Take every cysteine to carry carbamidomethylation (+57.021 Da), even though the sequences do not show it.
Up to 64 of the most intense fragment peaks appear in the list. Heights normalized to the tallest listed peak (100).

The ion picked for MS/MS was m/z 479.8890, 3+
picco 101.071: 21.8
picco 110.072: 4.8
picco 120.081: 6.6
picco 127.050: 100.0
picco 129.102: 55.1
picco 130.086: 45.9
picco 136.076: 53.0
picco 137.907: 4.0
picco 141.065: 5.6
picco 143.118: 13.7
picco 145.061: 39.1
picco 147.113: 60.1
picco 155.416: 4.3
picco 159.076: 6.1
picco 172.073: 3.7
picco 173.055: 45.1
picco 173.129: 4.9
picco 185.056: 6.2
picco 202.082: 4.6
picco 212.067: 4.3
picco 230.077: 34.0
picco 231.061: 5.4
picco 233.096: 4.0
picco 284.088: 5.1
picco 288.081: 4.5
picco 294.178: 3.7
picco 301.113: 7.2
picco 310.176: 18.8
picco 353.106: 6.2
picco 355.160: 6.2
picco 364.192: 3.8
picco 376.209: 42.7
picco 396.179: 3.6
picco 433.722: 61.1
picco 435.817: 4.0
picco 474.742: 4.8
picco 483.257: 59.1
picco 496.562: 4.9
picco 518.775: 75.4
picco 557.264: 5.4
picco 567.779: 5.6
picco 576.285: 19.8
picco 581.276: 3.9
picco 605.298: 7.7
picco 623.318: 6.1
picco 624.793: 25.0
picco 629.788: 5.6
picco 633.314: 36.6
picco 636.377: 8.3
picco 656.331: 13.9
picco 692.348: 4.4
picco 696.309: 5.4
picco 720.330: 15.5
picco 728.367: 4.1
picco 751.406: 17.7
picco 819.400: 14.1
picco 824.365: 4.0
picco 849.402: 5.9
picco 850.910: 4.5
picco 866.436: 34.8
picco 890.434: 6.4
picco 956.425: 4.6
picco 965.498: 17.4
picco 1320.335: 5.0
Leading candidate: GDNN[Deamidated]AVDDRGLYK (likely); or GDN[Deamidated]NAVDDRGLYK (long shot)
Localization is not certain.
Observed mass: 1436.645 Da
Fragment annotation (top candidate): y1 (147.113) | y2 (310.176) | y5 (636.377) | y6 (751.406) | y6^2+ (376.209) | y7 (866.436) | y7^2+ (433.722) | y8 (965.498) | y8^2+ (483.257) | y9^2+ (518.775) | y10^2+ (576.285) | y11^2+ (633.314) | b2 (173.055) | y1-H2O (129.102) | y1-NH3 (130.086) | y7-NH3 (849.402) | y8-NH3^2+ (474.742) | y10-NH3^2+ (567.779) | y11-NH3^2+ (624.793) | a2 (145.061) | int DN-CO (202.082) | int DN (230.077) | int DD (231.061) | int NN[Deamidated]A (301.113) | imm(Y) (136.076)

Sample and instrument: Biological source: Homo sapiens. Sample conditions: method: Q Exactive, LC-MS/MS. Proteolysis was carried out with trypsin. Fragmentation was carried out by HCD.